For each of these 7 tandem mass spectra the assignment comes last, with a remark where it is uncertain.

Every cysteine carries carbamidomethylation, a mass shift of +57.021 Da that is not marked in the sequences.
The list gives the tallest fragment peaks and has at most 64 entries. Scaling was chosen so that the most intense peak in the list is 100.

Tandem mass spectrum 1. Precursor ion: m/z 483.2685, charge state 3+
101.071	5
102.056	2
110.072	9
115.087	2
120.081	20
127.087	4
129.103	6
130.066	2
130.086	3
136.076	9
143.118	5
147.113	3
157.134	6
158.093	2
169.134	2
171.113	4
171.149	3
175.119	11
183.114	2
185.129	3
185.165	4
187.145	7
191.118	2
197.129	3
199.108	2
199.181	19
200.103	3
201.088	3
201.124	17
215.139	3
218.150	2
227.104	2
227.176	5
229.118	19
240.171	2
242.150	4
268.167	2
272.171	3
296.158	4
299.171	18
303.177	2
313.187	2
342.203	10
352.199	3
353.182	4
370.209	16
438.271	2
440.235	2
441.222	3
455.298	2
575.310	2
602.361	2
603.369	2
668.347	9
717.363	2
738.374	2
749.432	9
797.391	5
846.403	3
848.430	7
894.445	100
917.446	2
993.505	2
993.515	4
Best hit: ILDIVPES(+27.99)LHQR [90%]
Peak annotations: 101.071: imm Q | 102.056: imm E | 110.072: imm H | 158.093: y1-NH3 | 169.134: internal VP-CO | 175.119: y1 | 197.129: internal VP | 199.108: internal PE-CO | 199.181: a2 | 201.124: internal LD-CO | 227.104: internal PE | 227.176: b2 | 229.118: internal LD | 303.177: y2 | 342.203: b3 | 440.235: y3 | 668.347: y5 | 797.391: y6 | 894.445: y7 | 993.515: y8

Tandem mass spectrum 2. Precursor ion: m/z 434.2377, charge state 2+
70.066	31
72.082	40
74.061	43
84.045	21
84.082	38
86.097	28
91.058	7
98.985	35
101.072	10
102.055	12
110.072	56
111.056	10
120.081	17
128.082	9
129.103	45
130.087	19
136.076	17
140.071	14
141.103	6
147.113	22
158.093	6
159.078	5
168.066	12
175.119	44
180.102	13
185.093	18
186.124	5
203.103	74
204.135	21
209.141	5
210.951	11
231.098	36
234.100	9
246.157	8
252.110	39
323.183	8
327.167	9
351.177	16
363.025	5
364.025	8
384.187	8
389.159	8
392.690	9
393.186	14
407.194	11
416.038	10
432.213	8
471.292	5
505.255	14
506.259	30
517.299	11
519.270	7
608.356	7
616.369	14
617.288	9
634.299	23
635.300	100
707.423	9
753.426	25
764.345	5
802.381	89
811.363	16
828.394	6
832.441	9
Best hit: GGHVVS(+27.99)VGK [70%]
Peak annotations: 72.082: imm V | 84.082: imm K-NH3 | 110.072: imm H | 129.103: y1-H2O | 130.087: y1-NH3 | 147.113: y1 | 186.124: y2-H2O | 204.135: y2 | 234.100: b3-H2O | 252.110: b3 | 323.183: a4 | 351.177: b4 | 517.299: y5 | 616.369: y6 | 753.426: y7

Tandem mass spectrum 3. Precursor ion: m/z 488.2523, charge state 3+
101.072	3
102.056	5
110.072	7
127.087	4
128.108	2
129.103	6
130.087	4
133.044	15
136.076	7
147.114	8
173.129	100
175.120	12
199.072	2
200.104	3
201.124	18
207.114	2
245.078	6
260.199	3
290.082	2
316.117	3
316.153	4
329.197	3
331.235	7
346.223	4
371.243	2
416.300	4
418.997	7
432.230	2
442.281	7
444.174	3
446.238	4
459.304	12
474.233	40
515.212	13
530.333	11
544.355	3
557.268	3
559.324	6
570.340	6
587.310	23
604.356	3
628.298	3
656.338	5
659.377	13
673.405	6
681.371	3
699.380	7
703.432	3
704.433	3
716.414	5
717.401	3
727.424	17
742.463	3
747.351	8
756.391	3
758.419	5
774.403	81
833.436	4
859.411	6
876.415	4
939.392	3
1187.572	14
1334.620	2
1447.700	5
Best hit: RTSEICEQLK(+43.01)R [90%]
Peak annotations: 101.072: imm Q | 102.056: imm E | 133.044: imm C(cam) | 175.120: y1 | 329.197: y2-NH3 | 346.223: y2 | 442.281: y3-NH3 | 446.238: a4 | 459.304: y3 | 474.233: b4 | 559.324: a5 | 570.340: y4-NH3 | 587.310: b5 | 699.380: y5-NH3 | 716.414: y5 | 747.351: b6 | 859.411: y6-NH3 | 1187.572: y9-H2O

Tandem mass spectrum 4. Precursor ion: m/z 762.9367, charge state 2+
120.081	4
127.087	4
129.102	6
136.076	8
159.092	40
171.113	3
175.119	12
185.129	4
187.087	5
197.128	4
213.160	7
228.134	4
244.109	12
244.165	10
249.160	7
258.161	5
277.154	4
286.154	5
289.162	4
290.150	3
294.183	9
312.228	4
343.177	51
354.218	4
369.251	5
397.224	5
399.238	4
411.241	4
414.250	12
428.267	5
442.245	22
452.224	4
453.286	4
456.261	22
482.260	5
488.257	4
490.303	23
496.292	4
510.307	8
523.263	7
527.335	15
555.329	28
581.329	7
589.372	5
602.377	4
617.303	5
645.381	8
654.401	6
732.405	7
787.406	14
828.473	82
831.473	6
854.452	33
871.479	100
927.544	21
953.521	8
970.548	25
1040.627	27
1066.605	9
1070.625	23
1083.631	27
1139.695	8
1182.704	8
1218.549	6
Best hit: VGWVLVPEWLK(+43.01)R [85%]
Peak annotations: 129.102: a2 | 159.092: imm W | 175.119: y1 | 197.128: internal VP | 213.160: internal VL | 244.109: internal GW | 258.161: internal WV-CO | 286.154: internal WV | 312.228: internal VLV | 343.177: b3 | 399.238: internal WVL | 414.250: a4 | 442.245: b4 | 456.261: internal GWVL | 527.335: a5 | 555.329: b5 | 645.381: y4 | 654.401: b6 | 854.452: y6-NH3 | 871.479: y6 | 953.521: y7-NH3 | 970.548: y7 | 1066.605: y8-NH3 | 1083.631: y8 | 1182.704: y9

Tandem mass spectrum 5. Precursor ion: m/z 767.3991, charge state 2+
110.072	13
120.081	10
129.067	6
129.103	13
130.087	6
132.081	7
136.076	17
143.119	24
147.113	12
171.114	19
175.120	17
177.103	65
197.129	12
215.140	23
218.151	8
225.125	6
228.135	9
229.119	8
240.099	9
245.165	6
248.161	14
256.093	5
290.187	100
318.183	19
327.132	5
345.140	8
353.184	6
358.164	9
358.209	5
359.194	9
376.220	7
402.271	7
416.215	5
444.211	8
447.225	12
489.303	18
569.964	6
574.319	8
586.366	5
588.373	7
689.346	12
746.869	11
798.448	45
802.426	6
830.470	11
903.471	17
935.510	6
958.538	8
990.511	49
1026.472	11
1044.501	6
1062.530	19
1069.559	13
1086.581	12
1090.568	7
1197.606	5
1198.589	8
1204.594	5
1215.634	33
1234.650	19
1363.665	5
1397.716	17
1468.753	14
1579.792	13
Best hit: VAGTDVSTLDGDALAK at M+1 [99%]
Peak annotations: 129.103: y1-H2O | 130.087: y1-NH3 | 143.119: a2 | 147.113: y1 | 171.114: b2 | 218.151: y2 | 228.135: b3 | 345.140: internal AGTD | 402.271: y4 | 416.215: a5 | 444.211: b5 | 574.319: y6 | 689.346: y7 | 802.426: y8 | 903.471: y9 | 990.511: y10 | 1204.594: y12

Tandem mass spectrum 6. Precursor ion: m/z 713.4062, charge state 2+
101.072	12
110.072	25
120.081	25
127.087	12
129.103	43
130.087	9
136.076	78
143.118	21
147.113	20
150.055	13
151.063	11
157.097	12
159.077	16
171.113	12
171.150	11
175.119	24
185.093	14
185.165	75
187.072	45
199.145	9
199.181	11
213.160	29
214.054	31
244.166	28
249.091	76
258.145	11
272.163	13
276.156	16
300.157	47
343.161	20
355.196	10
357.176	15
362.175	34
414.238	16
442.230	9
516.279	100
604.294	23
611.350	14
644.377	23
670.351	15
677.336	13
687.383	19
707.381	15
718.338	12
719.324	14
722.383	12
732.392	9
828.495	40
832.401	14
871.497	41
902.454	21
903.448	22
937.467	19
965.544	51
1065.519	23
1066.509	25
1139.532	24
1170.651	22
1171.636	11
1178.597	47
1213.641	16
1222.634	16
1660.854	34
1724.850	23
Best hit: IVGDGIAIK(+43.01)PTGNK [40%]
Peak annotations: 129.103: y1-H2O | 130.087: y1-NH3 | 147.113: y1 | 185.165: a2 | 213.160: b2 | 343.161: internal GDGI | 357.176: internal DGIA | 414.238: a5 | 442.230: b5 | 516.279: y5 | 670.351: y6-NH3 | 687.383: y6 | 871.497: y8

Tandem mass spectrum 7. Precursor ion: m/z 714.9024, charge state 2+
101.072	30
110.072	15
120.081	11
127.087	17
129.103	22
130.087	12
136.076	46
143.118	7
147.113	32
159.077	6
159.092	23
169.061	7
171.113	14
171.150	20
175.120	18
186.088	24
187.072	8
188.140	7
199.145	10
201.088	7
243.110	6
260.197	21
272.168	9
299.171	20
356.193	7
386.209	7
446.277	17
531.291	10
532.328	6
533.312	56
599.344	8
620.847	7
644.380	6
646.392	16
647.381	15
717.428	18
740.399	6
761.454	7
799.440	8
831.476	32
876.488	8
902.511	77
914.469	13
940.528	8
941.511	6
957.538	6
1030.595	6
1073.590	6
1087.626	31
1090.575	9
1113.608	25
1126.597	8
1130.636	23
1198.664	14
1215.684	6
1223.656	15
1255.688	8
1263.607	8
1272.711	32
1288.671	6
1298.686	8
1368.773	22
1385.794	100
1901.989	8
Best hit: IGQGK(+43.01)ANAISWLK [90%]
Peak annotations: 101.072: imm Q | 129.103: y1-H2O | 130.087: y1-NH3 | 143.118: a2 | 147.113: y1 | 159.092: imm W | 171.113: b2 | 243.110: internal GQG | 260.197: y2 | 299.171: b3 | 356.193: b4 | 446.277: y3 | 533.312: y4 | 620.847: y11-H2O²⁺ | 646.392: y5 | 717.428: y6 | 831.476: y7 | 902.511: y8 | 1113.608: y10-NH3 | 1130.636: y10 | 1298.686: y12-NH3

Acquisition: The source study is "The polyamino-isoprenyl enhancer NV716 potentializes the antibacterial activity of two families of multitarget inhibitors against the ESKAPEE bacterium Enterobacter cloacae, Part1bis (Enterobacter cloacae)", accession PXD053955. Sample origin: Enterobacter cloacae. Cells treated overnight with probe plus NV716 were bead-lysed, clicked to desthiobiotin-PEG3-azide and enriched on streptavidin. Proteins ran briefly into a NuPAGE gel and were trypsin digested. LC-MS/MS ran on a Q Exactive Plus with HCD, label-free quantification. The proteins were cleaved with trypsin. Spectra from Q Exactive Plus. Note that fragments of known charge are reported as if singly charged.